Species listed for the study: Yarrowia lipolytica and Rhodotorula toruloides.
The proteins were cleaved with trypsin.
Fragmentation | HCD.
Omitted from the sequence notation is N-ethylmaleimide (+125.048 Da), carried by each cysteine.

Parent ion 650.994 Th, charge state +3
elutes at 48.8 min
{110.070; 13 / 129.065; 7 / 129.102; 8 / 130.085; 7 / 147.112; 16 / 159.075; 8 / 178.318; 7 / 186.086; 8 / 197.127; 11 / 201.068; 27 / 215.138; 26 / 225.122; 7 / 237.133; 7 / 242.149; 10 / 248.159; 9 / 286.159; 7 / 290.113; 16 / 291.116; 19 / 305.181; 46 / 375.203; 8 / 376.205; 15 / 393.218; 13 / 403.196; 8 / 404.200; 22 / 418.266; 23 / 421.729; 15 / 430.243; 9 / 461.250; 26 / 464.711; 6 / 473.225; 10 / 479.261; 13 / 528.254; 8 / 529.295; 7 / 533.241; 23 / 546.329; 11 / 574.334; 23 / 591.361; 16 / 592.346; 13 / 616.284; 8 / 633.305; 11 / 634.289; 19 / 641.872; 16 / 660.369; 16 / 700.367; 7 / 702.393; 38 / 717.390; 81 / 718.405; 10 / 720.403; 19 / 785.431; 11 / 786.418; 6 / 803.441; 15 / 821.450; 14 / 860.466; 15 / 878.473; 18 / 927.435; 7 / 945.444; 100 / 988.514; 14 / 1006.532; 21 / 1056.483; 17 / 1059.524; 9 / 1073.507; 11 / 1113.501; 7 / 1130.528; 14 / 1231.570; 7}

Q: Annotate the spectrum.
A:
- 147.112: y1
- 248.159: y2
- 305.181: y3
- 418.266: y4
- 546.329: y5
- 660.369: y6
- 717.390: y7
- 945.444: y8
- 473.225: y8²⁺
- 1073.507: y9
- 1130.528: y10
- 1231.570: y11
- 616.284: y11²⁺
- 479.261: b4
- 592.346: b5
- 720.403: b6
- 821.450: b7
- 878.473: b8
- 1006.532: b9
- 129.102: y1-H2O
- 130.085: y1-NH3
- 529.295: y5-NH3
- 700.367: y7-NH3
- 927.435: y8-H2O
- 464.711: y8-NH3²⁺
- 1056.483: y9-NH3
- 528.254: y9-H2O²⁺
- 1113.501: y10-NH3
- 225.122: b2-H2O
- 461.250: b4-H2O
- 574.334: b5-H2O
- 702.393: b6-H2O
- 803.441: b7-H2O
- 860.466: b8-H2O
- 988.514: b9-H2O
- 215.138: a2
- 159.075: TG internal
- 186.086: GQ internal
- 237.133: VH internal
- 242.149: LQ internal
- 110.070: H immonium

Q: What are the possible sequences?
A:
1. EIVHLQTGQCGNQIGTK - 0.99

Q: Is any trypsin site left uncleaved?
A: No.

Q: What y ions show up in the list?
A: y1, y2, y3, y4, y5, y6, y7, y8, y9, y10 and y11.

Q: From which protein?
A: Tubulin beta chain (AAT19DRAFT_12261, A0A2T0AFR5, Rhodotorula toruloides), residues 3 to 19 (other genes whose proteins hold it: 2).

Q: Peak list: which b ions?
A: b4, b5, b6, b7, b8 and b9.